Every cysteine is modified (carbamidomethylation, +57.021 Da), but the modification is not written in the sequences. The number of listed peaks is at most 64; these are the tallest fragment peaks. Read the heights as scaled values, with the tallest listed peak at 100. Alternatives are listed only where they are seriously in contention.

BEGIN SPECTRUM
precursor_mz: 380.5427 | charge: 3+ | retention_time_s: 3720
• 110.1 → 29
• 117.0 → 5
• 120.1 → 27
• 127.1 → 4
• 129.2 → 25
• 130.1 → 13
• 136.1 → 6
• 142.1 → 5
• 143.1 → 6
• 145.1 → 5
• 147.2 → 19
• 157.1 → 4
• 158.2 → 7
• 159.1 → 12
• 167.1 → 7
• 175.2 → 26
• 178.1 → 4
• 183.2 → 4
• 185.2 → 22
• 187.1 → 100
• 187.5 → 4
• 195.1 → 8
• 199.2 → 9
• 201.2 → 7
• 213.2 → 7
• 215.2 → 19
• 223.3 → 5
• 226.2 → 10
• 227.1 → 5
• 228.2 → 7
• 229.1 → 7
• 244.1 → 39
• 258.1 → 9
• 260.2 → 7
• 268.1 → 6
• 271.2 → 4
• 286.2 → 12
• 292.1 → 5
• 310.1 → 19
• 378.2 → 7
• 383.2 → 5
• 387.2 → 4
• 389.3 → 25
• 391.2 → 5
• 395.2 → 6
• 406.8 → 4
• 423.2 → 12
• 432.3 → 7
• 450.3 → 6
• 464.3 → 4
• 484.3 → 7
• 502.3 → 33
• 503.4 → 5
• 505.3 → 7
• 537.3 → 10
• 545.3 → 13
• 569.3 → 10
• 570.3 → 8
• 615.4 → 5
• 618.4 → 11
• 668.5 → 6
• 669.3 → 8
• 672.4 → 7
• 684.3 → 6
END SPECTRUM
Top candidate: VLDGHINFPK
Match probability: 99%
Next best: none found
Modifications: none
Share of listed intensity explained: 29%
Backbone bonds with an ion: 8 of 9
Source protein: cGMP-dependent protein kinase (AB1Y20_001277, A0AB34K777)
Organism: Prymnesium parvum
Observed mass: 1138.606 Da
Order not fixed by the main ion series: V1-L2
Ion assignments: imm. H at 110.1; imm. F at 120.1; y1-H2O at 129.2; y1 at 147.2; a2 at 185.2; b2 at 213.2; y2-H2O at 226.2; y2 at 244.1; y6²⁺ at 378.2; y3 at 391.2; y7²⁺ at 406.8; y8²⁺ at 464.3; y4 at 505.3; y5 at 618.4

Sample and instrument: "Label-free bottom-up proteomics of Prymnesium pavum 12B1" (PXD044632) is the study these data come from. The sample under study is from Prymnesium parvum. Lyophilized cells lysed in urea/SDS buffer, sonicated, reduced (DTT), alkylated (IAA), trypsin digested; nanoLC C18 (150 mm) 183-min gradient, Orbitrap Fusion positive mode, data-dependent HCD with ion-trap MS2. Sample conditions: strain: 12B1; material: lyophilized cell pellet; extract: tryptic peptides (urea/SDS lysate). Cleavage enzyme: trypsin. The instrument in this experiment was Orbitrap Fusion; ions were fragmented by HCD. Fragment m/z values are accurate only to about 0.5.